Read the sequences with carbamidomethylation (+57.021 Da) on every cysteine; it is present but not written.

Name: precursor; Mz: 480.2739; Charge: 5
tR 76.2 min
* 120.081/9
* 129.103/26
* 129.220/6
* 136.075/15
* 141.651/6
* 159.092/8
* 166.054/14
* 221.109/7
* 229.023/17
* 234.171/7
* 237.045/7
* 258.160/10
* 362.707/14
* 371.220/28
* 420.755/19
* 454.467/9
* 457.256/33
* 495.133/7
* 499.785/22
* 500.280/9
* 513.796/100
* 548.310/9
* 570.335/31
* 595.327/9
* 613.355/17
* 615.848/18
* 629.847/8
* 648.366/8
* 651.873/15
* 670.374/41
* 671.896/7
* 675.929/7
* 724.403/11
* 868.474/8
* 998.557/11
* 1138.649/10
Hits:
#1 KRVIEDLSGPYIWVPARERL, 0.90
Modified residues: none | Formula: C110H177N31O29 | Calculated monoisotopic mass: 2396.3328 Da | Error: +0.1 ppm | Share of listed intensity explained: 51% | Protein: Disks large homolog 4 (DLG4, P78352) | Protein positions: 705-724 | Taxon: Homo sapiens
Fragment matches: 420.76 [y7^2+]; 513.80 [y8^2+]; 570.34 [y9^2+]; 651.87 [y10^2+]; 371.22 [b6^2+]; 998.56 [b9]; 499.79 [b9^2+]; 548.31 [b10^2+]; 629.85 [b11^2+]; 724.40 [b6-17]; 362.71 [b6-17^2+]; 868.47 [b15-18^2+]; 136.08 [imm(Y)]; 159.09 [imm(W)]

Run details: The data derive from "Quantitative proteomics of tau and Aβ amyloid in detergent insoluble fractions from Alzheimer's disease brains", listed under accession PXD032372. The specimen is from Homo sapiens. Sample details: material: frontal cortex; clinical group: Alzheimer's disease. The proteins had been digested by Lys-N. Spectra were recorded on Orbitrap Eclipse using HCD fragmentation.